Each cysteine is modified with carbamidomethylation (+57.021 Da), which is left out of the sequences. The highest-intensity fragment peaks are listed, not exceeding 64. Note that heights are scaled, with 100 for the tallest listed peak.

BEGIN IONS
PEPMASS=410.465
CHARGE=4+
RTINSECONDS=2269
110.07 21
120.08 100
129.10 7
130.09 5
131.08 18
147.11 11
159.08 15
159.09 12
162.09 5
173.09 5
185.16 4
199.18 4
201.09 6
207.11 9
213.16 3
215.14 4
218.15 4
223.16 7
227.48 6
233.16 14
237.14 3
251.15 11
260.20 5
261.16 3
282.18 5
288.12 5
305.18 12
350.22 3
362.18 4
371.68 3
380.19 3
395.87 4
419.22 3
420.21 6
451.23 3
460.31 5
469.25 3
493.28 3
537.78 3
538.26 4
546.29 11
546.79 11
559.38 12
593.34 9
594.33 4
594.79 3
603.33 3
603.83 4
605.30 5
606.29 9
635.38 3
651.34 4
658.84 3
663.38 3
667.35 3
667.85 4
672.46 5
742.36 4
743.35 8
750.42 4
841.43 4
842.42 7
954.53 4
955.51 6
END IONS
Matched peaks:
110.07	imm. H
120.08	imm. F
129.10	y1-H2O+
130.09	y1-NH3+
131.08	internal-SA-CO
147.11	y1+
159.08	internal-SA
159.09	imm. W
173.09	internal-AE-CO
185.16	internal-LV-CO
201.09	internal-AE
207.11	a2+
213.16	internal-LV
218.15	y2+
237.14	internal-VH
251.15	internal-LH
288.12	internal-SAE
305.18	y3+
350.22	internal-HLV
362.18	internal-ELH-H2O
371.68	y6++
380.19	internal-ELH
419.22	y4+
451.23	internal-AELH
469.25	y8-NH3++
493.28	internal-ELHL
537.78	y9-NH3++
546.29	y9++
605.30	y5+
658.84	b11-H2O++
667.35	y11++
667.85	b11++
742.36	y6+
841.43	y7+
954.53	y8+
Candidate sequences:
  FSAELHLVHWNSAK (confidence 99%)
PTMs: none
Share of listed intensity explained: 65%
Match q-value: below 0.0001
Residues the ladder does not order: F1-A3, E4-L5

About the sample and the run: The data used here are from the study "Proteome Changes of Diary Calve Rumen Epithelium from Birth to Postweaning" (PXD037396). The sample comes from Bos taurus. Sample conditions: strain: Holstein; material: rumen epithelium. Protease for the digest: trypsin. Instrument = Q Exactive HF; fragmentation = HCD.